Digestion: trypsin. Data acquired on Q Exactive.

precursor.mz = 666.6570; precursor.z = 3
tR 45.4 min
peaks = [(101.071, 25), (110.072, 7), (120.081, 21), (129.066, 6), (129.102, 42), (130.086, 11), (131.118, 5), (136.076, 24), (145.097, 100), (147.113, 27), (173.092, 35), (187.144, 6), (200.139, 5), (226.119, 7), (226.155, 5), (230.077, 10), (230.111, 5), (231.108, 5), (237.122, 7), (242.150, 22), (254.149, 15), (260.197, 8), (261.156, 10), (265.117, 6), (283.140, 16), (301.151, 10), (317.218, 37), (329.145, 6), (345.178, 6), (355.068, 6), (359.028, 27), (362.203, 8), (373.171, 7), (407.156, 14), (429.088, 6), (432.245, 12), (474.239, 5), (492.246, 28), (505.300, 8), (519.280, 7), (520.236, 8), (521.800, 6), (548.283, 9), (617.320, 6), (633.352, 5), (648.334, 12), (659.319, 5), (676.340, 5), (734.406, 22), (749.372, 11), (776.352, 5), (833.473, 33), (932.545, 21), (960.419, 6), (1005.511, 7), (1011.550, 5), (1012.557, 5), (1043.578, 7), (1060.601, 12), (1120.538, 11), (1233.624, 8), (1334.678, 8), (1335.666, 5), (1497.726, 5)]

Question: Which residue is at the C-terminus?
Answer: Lysine, written K.

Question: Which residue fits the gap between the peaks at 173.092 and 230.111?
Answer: The gap is 57.019, which matches glycine (G), residue mass 57.021.

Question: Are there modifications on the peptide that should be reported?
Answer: Negative.

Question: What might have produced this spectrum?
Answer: TAGDGVYTLDSNKQWTNK
Confidence: 0.99
Lower-ranked matches: none in contention

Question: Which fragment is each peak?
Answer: 145.10 -> a2; 129.10 -> y1-H2O; 173.09 -> b2; 147.11 -> y1; 101.07 -> imm Q; 136.08 -> imm Y; 1120.54 -> y9; 130.09 -> y1-NH3; 749.37 -> y12++; 261.16 -> y2; 230.08 -> internal GDG; 548.28 -> y4; 362.20 -> y3; 1233.62 -> y10; 1334.68 -> y11; 1005.51 -> y8; 329.15 -> internal GDGV; 617.32 -> y10++; 345.18 -> y3-NH3; 676.34 -> y5; 1497.73 -> y12; 659.32 -> y5-NH3; 230.11 -> b3
Likely also present: GTIQVVTQGTSLK (2+, m/z 666.38): 260.20 -> y2; 505.30 -> y5; 633.35 -> y6; 734.41 -> y7; 833.47 -> y8; 932.55 -> y9; 1060.60 -> y10